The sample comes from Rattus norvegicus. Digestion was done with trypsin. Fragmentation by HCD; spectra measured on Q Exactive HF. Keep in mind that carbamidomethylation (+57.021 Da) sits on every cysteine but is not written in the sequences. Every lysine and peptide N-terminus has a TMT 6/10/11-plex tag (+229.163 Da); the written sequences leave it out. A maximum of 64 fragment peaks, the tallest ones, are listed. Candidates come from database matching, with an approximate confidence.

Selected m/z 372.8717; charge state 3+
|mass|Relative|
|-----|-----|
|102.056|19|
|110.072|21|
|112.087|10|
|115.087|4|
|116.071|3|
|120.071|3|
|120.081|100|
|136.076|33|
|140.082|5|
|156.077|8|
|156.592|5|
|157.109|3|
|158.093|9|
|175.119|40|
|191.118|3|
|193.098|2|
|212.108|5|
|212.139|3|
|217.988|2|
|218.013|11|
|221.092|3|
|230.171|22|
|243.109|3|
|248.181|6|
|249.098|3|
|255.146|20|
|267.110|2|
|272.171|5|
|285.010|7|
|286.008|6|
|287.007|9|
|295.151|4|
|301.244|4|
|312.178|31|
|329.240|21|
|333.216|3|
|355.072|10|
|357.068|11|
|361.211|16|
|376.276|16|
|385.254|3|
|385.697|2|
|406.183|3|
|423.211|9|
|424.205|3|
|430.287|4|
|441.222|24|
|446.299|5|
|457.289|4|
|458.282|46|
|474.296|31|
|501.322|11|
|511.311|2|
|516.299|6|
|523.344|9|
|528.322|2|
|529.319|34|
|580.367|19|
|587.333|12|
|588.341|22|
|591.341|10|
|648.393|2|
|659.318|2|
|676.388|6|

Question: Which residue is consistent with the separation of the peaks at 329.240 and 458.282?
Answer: Gap: 129.042 | Match: glutamate (E) | Residue mass: 129.043

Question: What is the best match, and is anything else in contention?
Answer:
1) VEAFEHR | firm

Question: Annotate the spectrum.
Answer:
mz,ion
102.056,Imm-E
110.072,Imm-H
112.087,Imm-R-17
120.081,Imm-F
156.592,y2(2+)
157.109,y1-18
158.093,y1-17
175.119,y1
212.108,y3-18(2+)
230.171,tag ion
249.098,int EH-18
267.110,int EH
295.151,y2-17
301.244,a1
312.178,y2
329.240,b1
423.211,y3-18
430.287,a2
441.222,y3
458.282,b2
501.322,a3
511.311,b3-18
529.319,b3
648.393,a4
676.388,b4

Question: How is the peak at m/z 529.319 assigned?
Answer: What appears at m/z 529.319 is b3, namely the first 3 residues (VEA), charge 1+.

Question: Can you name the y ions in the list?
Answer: y1, y2 and y3.